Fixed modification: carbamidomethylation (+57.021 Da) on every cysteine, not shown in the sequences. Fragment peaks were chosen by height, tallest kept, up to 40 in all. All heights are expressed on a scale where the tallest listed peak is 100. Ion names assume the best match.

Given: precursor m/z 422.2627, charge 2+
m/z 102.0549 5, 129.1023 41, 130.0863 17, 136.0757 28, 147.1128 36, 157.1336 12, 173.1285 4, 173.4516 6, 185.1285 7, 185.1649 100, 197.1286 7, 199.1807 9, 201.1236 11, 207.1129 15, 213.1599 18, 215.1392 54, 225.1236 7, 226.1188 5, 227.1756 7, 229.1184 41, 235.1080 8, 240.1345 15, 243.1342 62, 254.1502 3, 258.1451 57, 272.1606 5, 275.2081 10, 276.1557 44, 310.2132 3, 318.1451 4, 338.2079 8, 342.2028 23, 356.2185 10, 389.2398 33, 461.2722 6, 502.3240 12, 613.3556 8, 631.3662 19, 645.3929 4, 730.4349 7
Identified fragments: y1 at 147.11; y2 at 276.16; y3 at 389.24; y4 at 502.32; y5 at 631.37; y6 at 730.43; b2 at 213.16; b3 at 342.20; y1-H2O at 129.10; y1-NH3 at 130.09; y2-H2O at 258.15; y5-H2O at 613.36; a2 at 185.16; int II-CO at 199.18; int VE-CO at 201.12; int EI-CO at 215.14; int EI-H2O at 225.12; int II at 227.18; int VE at 229.12; int EI at 243.13; int EII-H2O at 338.21; int EII at 356.22; imm E at 102.05
Best candidate: LVEIIEK (prob. 99%)
Modifications: none
Chemical formula: C39H70N8O12
Intensity explained: 82%
Bonds covered: 6 of 6
Protein: Small ribosomal subunit protein uS17 (rpsQ, Q8RIG4)
Species: Fusobacterium nucleatum
Measured neutral mass: 842.511 Da
Order not fixed by the main ion series: none

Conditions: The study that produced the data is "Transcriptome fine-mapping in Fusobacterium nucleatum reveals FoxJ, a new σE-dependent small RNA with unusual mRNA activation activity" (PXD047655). Species sampled: Fusobacterium nucleatum subsp. nucleatum ATCC 23726. Sample details: strain: ATCC 23726; material: cells; genome: NZ_CP028109.1. Protein cleavage by trypsin. The mass spectrometer used was Orbitrap Fusion, with HCD as the fragmentation method.